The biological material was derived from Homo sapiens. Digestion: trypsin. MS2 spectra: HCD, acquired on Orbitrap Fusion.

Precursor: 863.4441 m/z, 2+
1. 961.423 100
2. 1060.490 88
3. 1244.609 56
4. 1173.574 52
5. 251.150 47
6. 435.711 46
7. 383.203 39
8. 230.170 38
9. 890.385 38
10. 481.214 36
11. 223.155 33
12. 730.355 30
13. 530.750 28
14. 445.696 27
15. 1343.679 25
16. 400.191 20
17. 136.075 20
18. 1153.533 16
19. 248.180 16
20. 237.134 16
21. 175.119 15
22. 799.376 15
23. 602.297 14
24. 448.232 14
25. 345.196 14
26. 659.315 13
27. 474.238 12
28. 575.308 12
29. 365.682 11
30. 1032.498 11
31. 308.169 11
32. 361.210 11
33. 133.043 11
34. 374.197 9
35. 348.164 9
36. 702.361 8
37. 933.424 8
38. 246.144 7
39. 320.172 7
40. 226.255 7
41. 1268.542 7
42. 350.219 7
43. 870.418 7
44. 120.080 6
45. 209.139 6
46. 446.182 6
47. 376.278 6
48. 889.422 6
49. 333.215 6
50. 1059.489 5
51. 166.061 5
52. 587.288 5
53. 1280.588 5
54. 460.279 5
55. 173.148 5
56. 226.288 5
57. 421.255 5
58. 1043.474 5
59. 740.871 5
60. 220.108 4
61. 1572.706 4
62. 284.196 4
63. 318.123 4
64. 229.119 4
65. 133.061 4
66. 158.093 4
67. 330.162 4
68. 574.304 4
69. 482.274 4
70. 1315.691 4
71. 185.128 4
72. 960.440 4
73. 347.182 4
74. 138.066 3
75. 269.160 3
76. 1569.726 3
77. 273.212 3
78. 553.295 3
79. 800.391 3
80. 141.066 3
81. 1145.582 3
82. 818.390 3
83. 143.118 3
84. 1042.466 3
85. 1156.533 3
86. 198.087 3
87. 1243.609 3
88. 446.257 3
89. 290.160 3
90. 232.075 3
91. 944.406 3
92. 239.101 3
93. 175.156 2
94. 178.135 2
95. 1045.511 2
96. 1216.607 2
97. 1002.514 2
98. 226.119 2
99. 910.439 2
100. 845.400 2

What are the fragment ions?
y_1 +N 133.061; y_2 +L 246.144; y_3 +H 383.203; y_4 +V 482.274; b_1 +(+229.16)-D 345.196; b_2 +E 474.238; b_3 +Q 602.297; b_4 +G 659.315; b_5 +A 730.355; b_6 +C(+57.02) 890.385; b_7 +A 961.423; b_8 +V 1060.490; b_9 +L 1173.574; b_10 +A 1244.609; b_11 +V 1343.679; b_12^2 +H 740.871; y_2-NH3 229.119; a_3 574.304; a_5 702.361; a_7 933.424; a_8 1032.498; a_9 1145.582; a_11 1315.691; internal-LA 185.128; internal-VH-CO 209.139; internal-HL-CO 223.155; internal-AC(+57.02) 232.075; internal-VH 237.134; internal-HL 251.150; internal-AVL 284.196; internal-AVH 308.169; internal-VHL 350.219; internal-LAVH 421.255; immonium C(cam) 133.043; intact tag 230.170

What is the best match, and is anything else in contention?
(+229.16)-DEQGAC(+57.02)AVLAVHLN
Confidence in the match: high